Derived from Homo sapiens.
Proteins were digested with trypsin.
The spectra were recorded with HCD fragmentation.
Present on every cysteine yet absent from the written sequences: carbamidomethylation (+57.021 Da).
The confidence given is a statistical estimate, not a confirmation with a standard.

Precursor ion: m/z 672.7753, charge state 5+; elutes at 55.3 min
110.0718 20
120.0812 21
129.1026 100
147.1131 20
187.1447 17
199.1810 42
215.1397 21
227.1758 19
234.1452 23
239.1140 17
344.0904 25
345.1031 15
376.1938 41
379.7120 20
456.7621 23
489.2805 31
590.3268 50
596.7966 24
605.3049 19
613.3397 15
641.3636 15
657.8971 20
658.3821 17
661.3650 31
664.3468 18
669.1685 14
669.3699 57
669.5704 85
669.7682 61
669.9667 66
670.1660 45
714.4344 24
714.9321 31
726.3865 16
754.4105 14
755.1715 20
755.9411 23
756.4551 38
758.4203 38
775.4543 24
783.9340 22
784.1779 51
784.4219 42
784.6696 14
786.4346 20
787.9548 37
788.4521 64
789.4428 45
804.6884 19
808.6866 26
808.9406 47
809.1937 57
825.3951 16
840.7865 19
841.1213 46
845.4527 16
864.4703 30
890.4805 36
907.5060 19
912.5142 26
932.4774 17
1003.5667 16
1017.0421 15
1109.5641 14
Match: KVDGIQKAYDELRLQSEAFKKHSLDLLSK
Certainty: 90%
Theoretical neutral mass: 3358.8249 Da; Mass error: +4.5 ppm; Backbone bonds with an ion: 10 of 28; Source protein: Coiled-coil domain-containing protein 89 (CCDC89, Q8N998); Protein positions: 333-361; Protein's organism: Homo sapiens; Neutral mass: 3358.840 Da
Identified fragments: 129.1026 y1-H2O+; 669.5704 p-NH3^5 iso1; 669.9667 p-NH3^5 iso3; 669.7682 p-NH3^5 iso2; 669.3699 p-NH3^5; 841.1213 y21+++ iso1; 758.4203 y13++; 864.4703 y22+++; 912.5142 y8+; 775.4543 y7+; 456.7621 y8++; 234.1452 y2+; 120.0812 immonium F; 147.1131 y1+; 786.4346 y20+++; 110.0718 immonium H; 840.7865 y21+++; 658.3821 y11++; 1003.5667 b9+; 641.3636 b6+; 669.1685 p-H2O^5